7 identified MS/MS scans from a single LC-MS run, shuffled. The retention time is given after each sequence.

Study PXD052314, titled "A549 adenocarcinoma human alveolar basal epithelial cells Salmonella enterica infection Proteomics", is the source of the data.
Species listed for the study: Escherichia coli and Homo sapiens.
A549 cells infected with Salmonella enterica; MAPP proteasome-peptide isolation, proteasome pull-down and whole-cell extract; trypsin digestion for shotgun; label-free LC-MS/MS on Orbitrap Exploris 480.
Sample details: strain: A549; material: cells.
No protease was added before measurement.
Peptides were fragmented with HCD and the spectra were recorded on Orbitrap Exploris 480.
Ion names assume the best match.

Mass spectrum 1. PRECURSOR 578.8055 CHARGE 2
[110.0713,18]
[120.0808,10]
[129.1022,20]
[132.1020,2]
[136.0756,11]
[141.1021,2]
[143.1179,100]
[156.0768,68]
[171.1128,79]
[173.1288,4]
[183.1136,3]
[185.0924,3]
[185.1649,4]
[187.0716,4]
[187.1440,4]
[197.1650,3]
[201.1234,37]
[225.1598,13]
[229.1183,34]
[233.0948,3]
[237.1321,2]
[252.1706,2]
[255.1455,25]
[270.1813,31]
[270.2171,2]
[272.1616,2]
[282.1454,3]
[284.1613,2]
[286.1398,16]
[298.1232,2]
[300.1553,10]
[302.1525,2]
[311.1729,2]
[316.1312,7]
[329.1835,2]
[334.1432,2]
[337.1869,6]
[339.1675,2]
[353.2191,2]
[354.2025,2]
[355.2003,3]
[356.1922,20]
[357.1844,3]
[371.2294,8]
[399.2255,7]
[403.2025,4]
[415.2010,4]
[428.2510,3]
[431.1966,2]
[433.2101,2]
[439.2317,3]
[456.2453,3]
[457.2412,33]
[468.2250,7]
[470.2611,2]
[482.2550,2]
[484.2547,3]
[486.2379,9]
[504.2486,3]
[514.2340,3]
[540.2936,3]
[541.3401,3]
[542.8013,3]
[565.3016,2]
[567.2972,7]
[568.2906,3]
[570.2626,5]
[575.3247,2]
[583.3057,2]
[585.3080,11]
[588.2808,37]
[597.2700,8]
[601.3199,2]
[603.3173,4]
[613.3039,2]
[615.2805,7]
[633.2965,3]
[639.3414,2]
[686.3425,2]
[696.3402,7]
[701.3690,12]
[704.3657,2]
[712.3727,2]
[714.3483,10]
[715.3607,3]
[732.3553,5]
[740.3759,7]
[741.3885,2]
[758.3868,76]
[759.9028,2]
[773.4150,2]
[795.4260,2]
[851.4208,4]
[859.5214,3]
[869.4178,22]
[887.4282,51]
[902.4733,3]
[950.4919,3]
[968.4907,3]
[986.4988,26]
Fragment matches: a2 at 143.1179, b2 at 171.1128, y7 at 758.3868, y1 at 156.0768, y8 at 887.4282, int(TV) at 201.1234, y5 at 588.2808, int(VE) at 229.1183, y4 at 457.2412, b3 at 270.1813, y9 at 986.4988, y2 at 255.1455, y8-H2O at 869.4178, y3 at 356.1922, H immonium at 110.0713, int(VEG) at 286.1398, y6 at 701.3690, int(EGL) at 300.1553, a4 at 371.2294, int(MTT-H2O) at 316.1312, b4 at 399.2255, y7-H2O at 740.3759, int(EG) at 187.0716, int(TV-CO) at 173.1288, int(GLMT) at 403.2025, a5 at 428.2510, y4-H2O at 439.2317, b5 at 456.2453, int(TV-H2O) at 183.1136, y9-H2O at 968.4907, int(EGL-H2O) at 282.1454, int(MT) at 233.0948, b9 at 902.4733, int(EGLM) at 431.1966, int(GLM) at 302.1525, int(MTT) at 334.1432, int(MTTV) at 433.2101, b3-H2O at 252.1706
Sequence: GIVEGLMTTVH - 99%
tR = 59.9 min

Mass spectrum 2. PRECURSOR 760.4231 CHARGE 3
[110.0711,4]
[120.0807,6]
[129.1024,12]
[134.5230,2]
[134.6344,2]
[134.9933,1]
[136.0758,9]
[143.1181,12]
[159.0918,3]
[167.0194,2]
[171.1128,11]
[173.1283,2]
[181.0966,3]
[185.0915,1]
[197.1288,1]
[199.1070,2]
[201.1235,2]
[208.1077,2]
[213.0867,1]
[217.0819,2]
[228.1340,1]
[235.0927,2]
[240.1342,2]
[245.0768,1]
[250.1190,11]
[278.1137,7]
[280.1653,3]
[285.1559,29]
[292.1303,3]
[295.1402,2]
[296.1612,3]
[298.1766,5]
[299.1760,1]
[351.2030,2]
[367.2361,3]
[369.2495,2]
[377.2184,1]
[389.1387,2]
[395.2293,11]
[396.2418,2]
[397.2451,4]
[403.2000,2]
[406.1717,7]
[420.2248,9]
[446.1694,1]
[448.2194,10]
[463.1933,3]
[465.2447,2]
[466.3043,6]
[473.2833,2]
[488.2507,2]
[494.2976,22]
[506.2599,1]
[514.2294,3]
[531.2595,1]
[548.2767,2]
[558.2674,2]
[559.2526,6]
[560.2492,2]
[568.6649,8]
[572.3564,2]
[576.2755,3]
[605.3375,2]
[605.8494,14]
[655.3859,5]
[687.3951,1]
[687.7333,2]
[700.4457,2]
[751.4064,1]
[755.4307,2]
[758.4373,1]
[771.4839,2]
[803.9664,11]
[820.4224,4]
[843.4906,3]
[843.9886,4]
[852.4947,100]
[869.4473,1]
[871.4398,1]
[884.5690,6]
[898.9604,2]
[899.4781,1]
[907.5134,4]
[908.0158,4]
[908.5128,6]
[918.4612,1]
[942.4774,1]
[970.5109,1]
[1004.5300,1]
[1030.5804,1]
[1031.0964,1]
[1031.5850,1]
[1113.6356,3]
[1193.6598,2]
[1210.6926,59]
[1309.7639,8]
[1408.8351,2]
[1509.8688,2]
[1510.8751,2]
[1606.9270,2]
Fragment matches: y17²⁺ at 852.4947, y12 at 1210.6926, b3 at 285.1559, int(PPTVV) at 494.2976, y12²⁺ at 605.8494, a2 at 143.1181, int(PPTV) at 395.2293, b2 at 171.1128, int(NY-CO) at 250.1190, y16²⁺ at 803.9664, b4 at 448.2194, a4 at 420.2248, Y immonium at 136.0758, y13 at 1309.7639, int(NY) at 278.1137, int(NYQ) at 406.1717, b5-NH3 at 559.2526, y18-NH3²⁺ M+1 at 908.5128, y8 at 884.5690, y13²⁺ at 655.3859, int(PTV) at 298.1766, y18-NH3²⁺ at 908.0158, y17-NH3²⁺ at 843.9886, int(PTVV) at 397.2451, y18-H2O²⁺ at 907.5134, int(YQ) at 292.1303, int(PPT) at 296.1612, b5 at 576.2755, y17-H2O²⁺ at 843.4906, int(PTV-H2O) at 280.1653, int(PT-H2O) at 181.0966, y11 at 1113.6356, int(TV) at 201.1235, y14 at 1408.8351, y5 at 572.3564, int(PT) at 199.1070, y15 M+1 at 1510.8751, y6 at 700.4457, y16 at 1606.9270, y4 at 473.2833, y15 at 1509.8688, y7 at 771.4839, b5-H2O at 558.2674, y12-NH3 at 1193.6598, int(TV-CO) at 173.1283, b8 at 871.4398, int(IN) at 228.1340, b9 at 970.5109, int(VP) at 197.1288
Sequence: GINYQPPTVVPGGDLAKVQRAV - 99%
tR = 61.2 min

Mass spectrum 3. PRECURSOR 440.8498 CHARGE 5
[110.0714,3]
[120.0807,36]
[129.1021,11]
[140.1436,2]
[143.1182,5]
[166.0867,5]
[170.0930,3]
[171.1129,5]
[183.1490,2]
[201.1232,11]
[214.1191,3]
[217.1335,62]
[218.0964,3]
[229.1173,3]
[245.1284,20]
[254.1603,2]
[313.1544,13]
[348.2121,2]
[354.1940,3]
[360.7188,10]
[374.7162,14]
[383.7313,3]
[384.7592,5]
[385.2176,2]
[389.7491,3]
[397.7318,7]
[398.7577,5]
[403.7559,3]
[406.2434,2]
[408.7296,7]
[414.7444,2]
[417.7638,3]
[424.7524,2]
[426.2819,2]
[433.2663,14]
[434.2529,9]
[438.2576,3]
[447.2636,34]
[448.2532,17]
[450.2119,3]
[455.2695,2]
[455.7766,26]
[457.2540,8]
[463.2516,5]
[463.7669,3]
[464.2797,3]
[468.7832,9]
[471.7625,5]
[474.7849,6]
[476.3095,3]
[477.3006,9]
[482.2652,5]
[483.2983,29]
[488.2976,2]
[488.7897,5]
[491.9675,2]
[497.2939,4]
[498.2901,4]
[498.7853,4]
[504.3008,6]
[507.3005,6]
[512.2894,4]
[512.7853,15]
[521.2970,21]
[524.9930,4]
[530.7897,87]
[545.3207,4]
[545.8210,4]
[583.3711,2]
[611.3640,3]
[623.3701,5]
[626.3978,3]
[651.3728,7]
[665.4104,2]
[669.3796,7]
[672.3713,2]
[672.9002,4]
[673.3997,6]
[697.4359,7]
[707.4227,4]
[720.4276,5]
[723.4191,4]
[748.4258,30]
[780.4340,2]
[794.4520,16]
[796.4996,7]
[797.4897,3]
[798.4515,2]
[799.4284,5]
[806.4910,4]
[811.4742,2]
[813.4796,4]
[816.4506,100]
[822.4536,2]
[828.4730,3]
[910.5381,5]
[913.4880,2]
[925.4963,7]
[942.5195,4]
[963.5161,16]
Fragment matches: y6 at 816.4506, y8²⁺ at 530.7897, int(PF-CO) at 217.1335, F immonium at 120.0807, b8-NH3²⁺ at 447.2636, int(PFPRLH) at 748.4258, b8²⁺ at 455.7766, b9²⁺ at 521.2970, int(PF) at 245.1284, y7 at 963.5161, b9-NH3²⁺ at 512.7853, y2 at 313.1544, a2 at 201.1232, b7 at 796.4996, int(PRLHF) at 651.3728, y6²⁺ at 408.7296, b6 at 697.4359, int(PRLH) at 504.3008, y6-NH3 at 799.4284, int(AV-CO) at 143.1182, y7²⁺ at 482.2652, b8 at 910.5381, y1 at 166.0867, b7²⁺ at 398.7577, int(AV) at 171.1129, b9-H2O²⁺ at 512.2894, b2 at 229.1173, y8³⁺ at 354.1940, int(PFPRL) at 611.3640, H immonium at 110.0714, b5 at 626.3978, b7-H2O²⁺ at 389.7491, int(VN) at 214.1191, y3 at 450.2119, b3 at 385.2176, int(PR) at 254.1603
Sequence: DLRKLAVNMVPFPRLHFF - 99%
tR = 88.6 min

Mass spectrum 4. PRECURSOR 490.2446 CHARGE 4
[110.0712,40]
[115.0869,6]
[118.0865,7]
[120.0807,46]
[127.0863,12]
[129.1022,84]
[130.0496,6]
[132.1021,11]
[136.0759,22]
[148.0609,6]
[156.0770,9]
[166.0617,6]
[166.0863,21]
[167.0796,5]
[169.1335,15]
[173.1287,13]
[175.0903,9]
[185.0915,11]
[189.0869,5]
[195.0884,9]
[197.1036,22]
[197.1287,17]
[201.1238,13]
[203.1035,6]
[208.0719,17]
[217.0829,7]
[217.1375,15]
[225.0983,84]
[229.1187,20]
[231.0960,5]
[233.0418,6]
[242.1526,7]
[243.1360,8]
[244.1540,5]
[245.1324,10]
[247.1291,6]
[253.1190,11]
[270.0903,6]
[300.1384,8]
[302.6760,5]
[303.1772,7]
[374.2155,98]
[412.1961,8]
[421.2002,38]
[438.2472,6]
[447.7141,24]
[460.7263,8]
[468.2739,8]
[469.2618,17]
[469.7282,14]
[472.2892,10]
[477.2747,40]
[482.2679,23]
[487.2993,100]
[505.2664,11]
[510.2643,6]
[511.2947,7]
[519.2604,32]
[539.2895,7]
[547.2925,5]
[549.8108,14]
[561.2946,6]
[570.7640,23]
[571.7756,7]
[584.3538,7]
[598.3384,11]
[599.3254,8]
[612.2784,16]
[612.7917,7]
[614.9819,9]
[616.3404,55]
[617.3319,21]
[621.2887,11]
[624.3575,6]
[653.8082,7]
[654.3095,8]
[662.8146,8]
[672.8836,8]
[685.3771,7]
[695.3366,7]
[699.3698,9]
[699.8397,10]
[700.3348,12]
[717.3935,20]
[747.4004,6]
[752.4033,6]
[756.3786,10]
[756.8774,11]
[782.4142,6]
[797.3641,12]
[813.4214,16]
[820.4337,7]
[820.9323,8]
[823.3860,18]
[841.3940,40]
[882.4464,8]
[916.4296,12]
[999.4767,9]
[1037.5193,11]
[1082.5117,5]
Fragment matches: y5 at 487.2993, y4 at 374.2155, b2 at 225.0983, y6 at 616.3404, F immonium at 120.0807, b7 at 841.3940, H immonium at 110.0712, b7²⁺ at 421.2002, b9²⁺ at 519.2604, b10²⁺ at 570.7640, a2 at 197.1036, y7 at 717.3935, b7-H2O at 823.3860, int(PV) at 197.1287, b11-H2O²⁺ at 612.2784, int(PV-CO) at 169.1335, b8²⁺ at 469.7282, int(TT-H2O) at 185.0915, b9 at 1037.5193, b11²⁺ at 621.2887, y6-H2O at 598.3384, y7-H2O at 699.3698, int(PVC) at 300.1384, b12-H2O²⁺ at 662.8146, y6-NH3 at 599.3254, b8-H2O²⁺ at 460.7263, b7-H2O²⁺ at 412.1961, int(EL) at 243.1360, b9-H2O²⁺ at 510.2643, int(TT) at 203.1035, int(TE) at 231.0960, y5²⁺ at 244.1540
Sequence: SHPRDFTPVCTTELGRAA - 99%
tR = 43.1 min

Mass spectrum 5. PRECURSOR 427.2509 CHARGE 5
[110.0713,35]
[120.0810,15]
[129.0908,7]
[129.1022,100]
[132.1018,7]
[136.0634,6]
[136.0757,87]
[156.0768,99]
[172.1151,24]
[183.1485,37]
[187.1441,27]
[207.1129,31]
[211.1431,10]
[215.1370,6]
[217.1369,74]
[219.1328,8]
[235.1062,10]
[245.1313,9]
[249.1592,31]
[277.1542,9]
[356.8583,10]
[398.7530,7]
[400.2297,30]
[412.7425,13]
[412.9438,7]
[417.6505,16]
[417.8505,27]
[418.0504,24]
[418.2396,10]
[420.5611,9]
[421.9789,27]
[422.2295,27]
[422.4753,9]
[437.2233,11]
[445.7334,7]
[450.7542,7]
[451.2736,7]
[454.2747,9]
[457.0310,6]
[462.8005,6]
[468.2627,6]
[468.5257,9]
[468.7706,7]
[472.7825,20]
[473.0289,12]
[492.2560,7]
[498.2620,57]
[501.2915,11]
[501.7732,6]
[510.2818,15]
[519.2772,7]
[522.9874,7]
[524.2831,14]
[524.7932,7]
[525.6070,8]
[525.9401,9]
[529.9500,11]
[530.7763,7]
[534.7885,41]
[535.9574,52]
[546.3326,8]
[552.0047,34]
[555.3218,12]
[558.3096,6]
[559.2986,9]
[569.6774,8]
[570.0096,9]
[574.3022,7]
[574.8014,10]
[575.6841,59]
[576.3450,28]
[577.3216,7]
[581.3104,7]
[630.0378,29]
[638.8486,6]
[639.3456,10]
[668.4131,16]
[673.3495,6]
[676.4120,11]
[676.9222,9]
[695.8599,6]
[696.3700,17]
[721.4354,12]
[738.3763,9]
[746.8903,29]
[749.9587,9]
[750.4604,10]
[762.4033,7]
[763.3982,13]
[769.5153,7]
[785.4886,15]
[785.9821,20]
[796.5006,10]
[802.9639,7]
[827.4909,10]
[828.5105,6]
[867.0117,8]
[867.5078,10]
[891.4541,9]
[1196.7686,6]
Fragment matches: y1 at 156.0768, Y immonium at 136.0757, a2 at 217.1369, y16³⁺ at 575.6841, H immonium at 110.0713, y15³⁺ at 552.0047, y17³⁺ at 630.0378, y6 at 668.4131, y5 at 555.3218, y12²⁺ at 676.4120, y7 at 796.5006, y15²⁺ at 827.4909, y4 at 454.2747, b2 at 245.1313, y4-NH3²⁺ at 219.1328, y7²⁺ at 398.7530, y11³⁺ at 412.9438, y14³⁺ at 522.9874, y8²⁺ at 462.8005
Sequence: MIYASSKDAIKKKLTGIKH - 99%
tR = 33.1 min

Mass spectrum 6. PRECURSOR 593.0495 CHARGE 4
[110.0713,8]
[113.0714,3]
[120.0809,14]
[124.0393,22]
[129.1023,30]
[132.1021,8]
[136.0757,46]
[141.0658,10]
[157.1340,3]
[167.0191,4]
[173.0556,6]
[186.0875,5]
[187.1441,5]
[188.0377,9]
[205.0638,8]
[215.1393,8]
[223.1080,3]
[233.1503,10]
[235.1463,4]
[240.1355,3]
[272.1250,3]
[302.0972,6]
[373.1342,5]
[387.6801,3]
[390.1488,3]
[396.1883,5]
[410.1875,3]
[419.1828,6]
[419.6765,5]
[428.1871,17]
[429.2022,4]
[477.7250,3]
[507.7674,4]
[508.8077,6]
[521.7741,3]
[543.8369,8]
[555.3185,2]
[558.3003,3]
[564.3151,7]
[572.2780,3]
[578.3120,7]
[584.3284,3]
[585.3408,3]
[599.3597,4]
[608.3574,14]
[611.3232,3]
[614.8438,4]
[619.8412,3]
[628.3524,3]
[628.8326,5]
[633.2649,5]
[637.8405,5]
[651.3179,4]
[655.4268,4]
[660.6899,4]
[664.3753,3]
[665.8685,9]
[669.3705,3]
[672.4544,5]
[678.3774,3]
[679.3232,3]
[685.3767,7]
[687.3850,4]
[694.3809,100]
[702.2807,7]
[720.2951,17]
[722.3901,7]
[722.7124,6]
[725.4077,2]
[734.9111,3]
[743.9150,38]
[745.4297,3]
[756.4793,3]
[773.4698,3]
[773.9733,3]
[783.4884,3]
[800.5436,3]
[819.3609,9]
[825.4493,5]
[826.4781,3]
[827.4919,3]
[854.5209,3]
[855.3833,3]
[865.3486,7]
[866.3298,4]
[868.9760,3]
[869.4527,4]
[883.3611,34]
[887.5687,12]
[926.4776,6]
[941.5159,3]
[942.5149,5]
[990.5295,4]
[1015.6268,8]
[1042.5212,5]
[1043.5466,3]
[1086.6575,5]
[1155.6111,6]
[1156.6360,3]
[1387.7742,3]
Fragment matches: y13²⁺ at 694.3809, Y immonium at 136.0757, y14²⁺ at 743.9150, b8 at 883.3611, b7 at 720.2951, y11²⁺ at 608.3574, y8 at 887.5687, y2 at 233.1503, b2-CH4SO at 141.0658, b8-CH4SO at 819.3609, y12²⁺ at 665.8685, y10²⁺ at 543.8369, b2 at 205.0638, y9 at 1015.6268, y1 at 132.1021, y2-H2O at 215.1393, b7-H2O at 702.2807, y20³⁺ at 722.3901, b8-H2O at 865.3486, y13-H2O²⁺ at 685.3767, y17²⁺ at 926.4776, int(GDE) at 302.0972, int(GD) at 173.0556, int(GDEA) at 373.1342, y10 at 1086.6575, int(GQ) at 186.0875, y15²⁺ at 825.4493, b6 at 633.2649, y18²⁺ at 990.5295, y11-H2O²⁺ at 599.3597, b8-NH3 at 866.3298, y6-NH3 at 655.4268, y18³⁺ at 660.6899, y7 at 800.5436, y16²⁺ at 868.9760, y14-H2O²⁺ at 734.9111, b4 at 390.1488, int(VGD) at 272.1250, y13 at 1387.7742
Sequence: GM[Oxidation]GQKDSYVGDEAQSKRGILTL - 99%
tR = 47.0 min

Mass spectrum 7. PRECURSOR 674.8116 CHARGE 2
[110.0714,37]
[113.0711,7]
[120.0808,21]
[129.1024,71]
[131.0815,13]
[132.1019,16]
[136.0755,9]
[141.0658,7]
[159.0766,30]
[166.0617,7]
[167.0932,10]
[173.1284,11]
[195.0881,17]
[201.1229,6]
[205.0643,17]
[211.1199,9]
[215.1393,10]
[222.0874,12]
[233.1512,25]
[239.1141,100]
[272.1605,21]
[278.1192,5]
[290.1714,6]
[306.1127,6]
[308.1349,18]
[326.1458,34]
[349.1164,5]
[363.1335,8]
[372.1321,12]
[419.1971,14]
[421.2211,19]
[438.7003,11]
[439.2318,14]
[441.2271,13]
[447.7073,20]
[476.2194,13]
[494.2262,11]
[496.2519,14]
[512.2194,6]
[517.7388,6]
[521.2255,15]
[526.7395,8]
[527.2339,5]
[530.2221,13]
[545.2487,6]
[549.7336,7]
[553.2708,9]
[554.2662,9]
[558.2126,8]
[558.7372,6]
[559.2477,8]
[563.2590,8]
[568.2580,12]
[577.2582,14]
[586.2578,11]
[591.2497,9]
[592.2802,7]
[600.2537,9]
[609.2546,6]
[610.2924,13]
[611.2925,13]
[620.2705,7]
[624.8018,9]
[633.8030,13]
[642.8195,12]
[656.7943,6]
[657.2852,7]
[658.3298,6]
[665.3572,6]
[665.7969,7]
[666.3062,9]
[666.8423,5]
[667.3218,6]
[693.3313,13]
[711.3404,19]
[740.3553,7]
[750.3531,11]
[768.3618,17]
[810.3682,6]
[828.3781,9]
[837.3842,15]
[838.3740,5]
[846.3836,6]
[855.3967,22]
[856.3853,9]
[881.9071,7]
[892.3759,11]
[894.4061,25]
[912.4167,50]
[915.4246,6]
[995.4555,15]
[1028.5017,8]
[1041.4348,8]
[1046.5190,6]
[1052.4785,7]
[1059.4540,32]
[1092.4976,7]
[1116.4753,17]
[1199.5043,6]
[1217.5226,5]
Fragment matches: b2 at 239.1141, b11 at 912.4167, H immonium at 110.0714, b3 at 326.1458, b12 at 1059.4540, int(GT) at 159.0766, b11-H2O at 894.4061, y2 at 233.1512, b10 at 855.3967, y3-H2O at 272.1605, b11-H2O²⁺ at 447.7073, b8 at 711.3404, b4-H2O at 421.2211, b3-H2O at 308.1349, b13 at 1116.4753, int(GM[Oxidation]) at 205.0643, b9 at 768.3618, y1 at 132.1019, b12-CH4SO at 995.4555, b12-H2O²⁺ at 521.2255, b10-H2O at 837.3842, y4-H2O at 419.1971, b4 at 439.2318, b5 at 496.2519, b8-H2O at 693.3313, int(GT-CO) at 131.0815, b7 at 610.2924, y5-H2O at 476.2194, b9-H2O at 750.3531, int(SL-CO) at 173.1284, y5 at 494.2262, y11-H2O at 892.3759, y2-H2O at 215.1393, b6 at 553.2708, b14-H2O²⁺ at 600.2537, a2 at 211.1199, prec-NH3²⁺ at 666.3062, int(GM[Oxidation]GT) at 363.1335, b12-H2O at 1041.4348, b13-H2O²⁺ at 549.7336, y7-H2O at 620.2705, b7-H2O at 592.2802, int(GT-H2O) at 141.0658, y13-H2O at 1092.4976, b13-CH4SO at 1052.4785, y3 at 290.1714, int(SL) at 201.1229, b14-H2O at 1199.5043, int(M[Oxidation]GT) at 306.1127, b13²⁺ at 558.7372, int(GSGM[Oxidation]) at 349.1164, b14 at 1217.5226
Sequence: THSLGGGTGSGM[Oxidation]GTL - 99%
tR = 28.6 min